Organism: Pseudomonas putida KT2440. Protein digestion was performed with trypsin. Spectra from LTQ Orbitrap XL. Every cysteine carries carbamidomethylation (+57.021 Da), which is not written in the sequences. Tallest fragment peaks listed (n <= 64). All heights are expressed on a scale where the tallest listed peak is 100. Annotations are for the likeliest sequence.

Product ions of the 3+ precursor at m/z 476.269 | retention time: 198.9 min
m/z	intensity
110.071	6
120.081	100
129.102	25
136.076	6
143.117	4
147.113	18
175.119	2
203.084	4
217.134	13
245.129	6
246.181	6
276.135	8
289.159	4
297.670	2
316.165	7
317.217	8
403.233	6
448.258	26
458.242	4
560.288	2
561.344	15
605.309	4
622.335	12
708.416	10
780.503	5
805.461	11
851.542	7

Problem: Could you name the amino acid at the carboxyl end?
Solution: The residue is lysine (K).

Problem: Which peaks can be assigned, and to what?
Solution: 147.113 y1+ +K, 246.181 y2+ +V, 317.217 y3+ +A, 448.258 y4+ +M, 561.344 y5+ +I, 708.416 y6+ +F, 805.461 y7+ +P, 403.233 y7++, 622.335 b5+, 129.102 y1-H2O+, 458.242 b4-NH3+, 605.309 b5-NH3+, 203.084 int. MA, 217.134 int. FP-CO, 245.129 int. FP, 276.135 int. FQ, 560.288 int. PFIMA, 120.081 imm F

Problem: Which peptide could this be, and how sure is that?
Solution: AKFQFPFIMAVK 0.99

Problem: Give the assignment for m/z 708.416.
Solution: Identity of m/z 708.416: y6+ - the last 6 residues (FIMAVK), charge 1+.

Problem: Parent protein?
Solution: 2-oxo-4-hydroxy-4-carboxy-5-ureidoimidazoline decarboxylase (pucL, Q88F12), residues 119 to 130.